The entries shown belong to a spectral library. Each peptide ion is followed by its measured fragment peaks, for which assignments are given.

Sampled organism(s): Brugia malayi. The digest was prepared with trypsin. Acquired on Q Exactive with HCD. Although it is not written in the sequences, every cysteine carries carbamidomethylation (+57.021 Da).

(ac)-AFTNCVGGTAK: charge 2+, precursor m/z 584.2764
103.054	0.047
120.081	1.000 [imm(F)]
129.066	0.024
129.102	0.109 [y1-H2O]
130.086	0.076 [y1-NH3]
132.077	0.028
133.043	0.040 [imm(C(cam))]
136.076	0.044
147.113	0.089 [y1]
173.128	0.023
175.118	0.032
176.107	0.065
186.091	0.030
198.087	0.055 [internal TN-H2O]
201.123	0.028 [y2-NH3]
216.097	0.051 [internal TN]
218.150	0.049 [y2]
221.128	0.058 [internal FT-CO]
231.112	0.050 [internal FT-H2O]
232.111	0.038
249.123	0.027 [internal FT]
261.123	0.078 [b2]
269.123	0.030
275.080	0.042 [internal NC]
285.119	0.031
319.197	0.023 [y3]
344.159	0.030 [b3-H2O]
362.170	0.024 [b3]
376.218	0.035 [y4]
415.229	0.028 [y5-H2O]
433.240	0.166 [y5]
454.218	0.024 [y9(2+)]
518.747	0.043 [y10-H2O(2+)]
527.753	0.037 [y10(2+)]
532.308	0.077 [y6]
575.269	0.043 [precursor-H2O(2+)]
692.339	0.088 [y7]
806.380	0.129 [y8]
890.404	0.021 [y9-NH3]
907.428	0.078 [y9]
Estimated probability: 99%